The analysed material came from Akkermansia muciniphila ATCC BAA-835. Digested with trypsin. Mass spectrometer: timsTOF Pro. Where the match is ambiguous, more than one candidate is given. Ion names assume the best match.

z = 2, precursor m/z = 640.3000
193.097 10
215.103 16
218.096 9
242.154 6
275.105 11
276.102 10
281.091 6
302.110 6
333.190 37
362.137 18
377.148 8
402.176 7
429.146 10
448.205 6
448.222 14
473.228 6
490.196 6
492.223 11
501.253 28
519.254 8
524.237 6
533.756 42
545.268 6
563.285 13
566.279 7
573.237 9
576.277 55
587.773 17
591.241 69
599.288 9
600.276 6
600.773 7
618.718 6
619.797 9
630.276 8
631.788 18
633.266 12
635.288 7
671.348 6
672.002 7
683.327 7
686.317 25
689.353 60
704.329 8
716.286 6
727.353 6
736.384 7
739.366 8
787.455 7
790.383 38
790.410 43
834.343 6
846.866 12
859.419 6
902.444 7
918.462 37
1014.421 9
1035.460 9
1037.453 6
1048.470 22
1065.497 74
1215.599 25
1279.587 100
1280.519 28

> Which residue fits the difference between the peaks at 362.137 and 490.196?
The match is glutamine (Q): gap 128.059, residue mass 128.059.

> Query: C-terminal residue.
Lysine, written K.

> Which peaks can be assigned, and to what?
333.190 is y2 +WK | 448.222 is y3 +D | 519.254 is y4 +A | 576.277 is y5 +G | 689.353 is y6 +I | 790.410 is y7 +T | 918.462 is y8 +Q | 1065.497 is y9 +M[Oxidation] | 215.103 is b2 +DV | 362.137 is b3 +M[Oxidation] | 490.196 is b4 +Q | 591.241 is b5 +T | 704.329 is b6 +I | 501.253 is y4-H2O | 671.348 is y6-H2O | 1048.470 is y9-NH3 | 573.237 is b5-H2O | 686.317 is b6-H2O | 631.788 is p-NH3^2 | 276.102 is int M[Oxidation]Q | 377.148 is int M[Oxidation]QT

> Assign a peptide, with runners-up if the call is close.
DVM[Oxidation]QTIGADWK - firm, 99%

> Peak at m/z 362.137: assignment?
The signal at m/z 362.137 corresponds to b3, namely the first 3 residues (DVM), charge 1+.

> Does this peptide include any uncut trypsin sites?
It has none.

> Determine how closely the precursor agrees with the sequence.
Against the calculated m/z of 640.3030, the error is -4.7 ppm.